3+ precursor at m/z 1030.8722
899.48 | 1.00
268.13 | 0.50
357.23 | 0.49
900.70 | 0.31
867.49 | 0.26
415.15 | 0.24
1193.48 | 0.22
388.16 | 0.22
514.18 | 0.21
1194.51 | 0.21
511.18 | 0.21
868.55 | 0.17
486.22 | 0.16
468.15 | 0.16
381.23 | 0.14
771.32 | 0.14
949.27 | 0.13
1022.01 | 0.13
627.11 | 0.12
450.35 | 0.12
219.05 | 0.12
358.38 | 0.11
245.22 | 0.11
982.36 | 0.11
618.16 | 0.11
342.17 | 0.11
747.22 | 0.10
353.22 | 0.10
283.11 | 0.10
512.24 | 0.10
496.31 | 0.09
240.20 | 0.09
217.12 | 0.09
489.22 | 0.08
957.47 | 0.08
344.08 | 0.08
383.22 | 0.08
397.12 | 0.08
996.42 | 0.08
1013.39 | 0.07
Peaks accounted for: y8 = 899.48; y8^2+ = 450.35; b3 +DMP = 344.08; b4 +A = 415.15; b5 +V = 514.18; b6 +L = 627.11; b27^3+ = 982.36; y2-17 = 217.12; y9-18 = 996.42; b4-18 = 397.12; b5-18 = 496.31; a2 = 219.05; a5 = 486.22
Interpretation: DMPAVLPEGLVIGC[Carbamidomethyl]IPEREDPRDALISK
Confidence: 60%

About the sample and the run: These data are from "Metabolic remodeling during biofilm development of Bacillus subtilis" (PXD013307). The material is from Bacillus subtilis subsp. subtilis NCIB 3610 = ATCC 6051 = DSM 10. Experimental condition: strain: NCIB 3610; material: pellicle biofilm cells; time: 32 h. Protease for the digest: trypsin. MS2 fragmentation method: HCD. Fragment tolerance: 0.5 m/z.